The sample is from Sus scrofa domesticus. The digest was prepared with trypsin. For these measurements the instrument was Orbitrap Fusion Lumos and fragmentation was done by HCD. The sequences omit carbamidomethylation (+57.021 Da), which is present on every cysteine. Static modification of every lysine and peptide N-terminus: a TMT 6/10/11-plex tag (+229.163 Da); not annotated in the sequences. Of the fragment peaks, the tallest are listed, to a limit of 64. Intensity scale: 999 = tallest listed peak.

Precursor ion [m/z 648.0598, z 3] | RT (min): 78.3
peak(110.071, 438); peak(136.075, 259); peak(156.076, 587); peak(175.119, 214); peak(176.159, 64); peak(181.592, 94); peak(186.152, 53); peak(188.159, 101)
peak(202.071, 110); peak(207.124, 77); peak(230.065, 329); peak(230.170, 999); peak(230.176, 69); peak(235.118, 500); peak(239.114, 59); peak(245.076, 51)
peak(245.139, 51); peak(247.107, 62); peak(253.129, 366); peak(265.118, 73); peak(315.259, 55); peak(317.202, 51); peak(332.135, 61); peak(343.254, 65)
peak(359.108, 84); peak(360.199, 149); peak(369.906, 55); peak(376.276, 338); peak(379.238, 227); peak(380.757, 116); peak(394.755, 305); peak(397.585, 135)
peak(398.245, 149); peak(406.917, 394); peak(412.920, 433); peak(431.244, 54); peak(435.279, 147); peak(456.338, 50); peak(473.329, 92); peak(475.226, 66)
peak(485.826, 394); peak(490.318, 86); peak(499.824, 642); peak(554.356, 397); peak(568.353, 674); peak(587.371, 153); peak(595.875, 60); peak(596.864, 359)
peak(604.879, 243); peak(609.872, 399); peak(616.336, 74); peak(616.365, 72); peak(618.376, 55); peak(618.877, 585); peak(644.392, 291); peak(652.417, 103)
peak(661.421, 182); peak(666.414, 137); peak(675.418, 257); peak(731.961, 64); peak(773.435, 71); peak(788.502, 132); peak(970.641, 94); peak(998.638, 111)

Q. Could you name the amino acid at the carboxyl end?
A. H = histidine.

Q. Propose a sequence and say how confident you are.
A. SNKPIHTIILNPH
ID confidence: almost certain
Competing matches: none found

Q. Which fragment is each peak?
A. 110.071 (imm(H)), 156.076 (y1), 230.170 (cleaved tag), 235.118 (y2-H2O), 253.129 (y2), 317.202 (b1), 394.755 (b3++), 431.244 (b2), 499.824 (b5++), 568.353 (b6++), 609.872 (b7-H2O++), 618.877 (b7++), 666.414 (b8-H2O++), 675.418 (b8++), 731.961 (b9++), 788.502 (b3), 970.641 (a5), 998.638 (b5)

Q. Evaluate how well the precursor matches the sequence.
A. Calculated m/z: 648.0595; error: +0.5 ppm.

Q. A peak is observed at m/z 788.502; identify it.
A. The peak at m/z 788.502 belongs to b3, i.e. the first 3 residues (SNK), charge 1+.